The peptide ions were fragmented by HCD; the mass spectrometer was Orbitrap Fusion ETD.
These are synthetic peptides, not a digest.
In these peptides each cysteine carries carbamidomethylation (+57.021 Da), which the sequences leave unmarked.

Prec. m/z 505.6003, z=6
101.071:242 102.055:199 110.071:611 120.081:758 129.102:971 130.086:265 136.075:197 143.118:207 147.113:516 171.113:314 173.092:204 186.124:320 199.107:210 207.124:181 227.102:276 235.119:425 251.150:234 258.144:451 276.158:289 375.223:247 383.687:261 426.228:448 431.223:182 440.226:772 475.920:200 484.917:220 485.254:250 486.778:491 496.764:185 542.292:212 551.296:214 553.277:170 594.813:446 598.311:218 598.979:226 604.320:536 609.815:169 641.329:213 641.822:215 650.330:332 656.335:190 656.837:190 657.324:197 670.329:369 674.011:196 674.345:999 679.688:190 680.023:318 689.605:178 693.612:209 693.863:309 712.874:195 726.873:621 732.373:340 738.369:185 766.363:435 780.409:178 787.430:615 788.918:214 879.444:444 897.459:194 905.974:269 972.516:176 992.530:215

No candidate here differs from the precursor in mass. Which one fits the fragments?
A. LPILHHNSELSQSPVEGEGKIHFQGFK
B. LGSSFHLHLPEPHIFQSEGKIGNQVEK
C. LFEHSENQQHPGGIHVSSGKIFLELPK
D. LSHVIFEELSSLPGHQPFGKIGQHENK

Option B.

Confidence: 0.99
Peak identities:
101.071	imm Q
102.055	imm E
110.071	imm H
120.081	imm F
129.102	y1-H2O
130.086	y1-NH3
143.118	a2
147.113	y1
171.113	b2
186.124	internal-GK
199.107	internal-PE-CO
207.124	internal-PH-CO
227.102	internal-PE
235.119	internal-PH
251.150	internal-HL
258.144	b3
276.158	y2
375.223	y3
431.223	b8-H2O++
440.226	b8++
484.917	b13+++
485.254	internal-SFHL
486.778	y9++
496.764	b9++
542.292	y10-H2O++
551.296	y10++
594.813	y11++
604.320	y16+++
609.815	b11++
650.330	y12-NH3++
656.335	y6-H2O
657.324	y6-NH3
674.345	y6
679.688	y18+++
680.023	y18+++ isotope
726.873	b13++
732.373	y13++
780.409	y14-NH3++
787.430	y7
788.918	y14++
879.444	b8
897.459	y16-NH3++
905.974	y16++
992.530	b9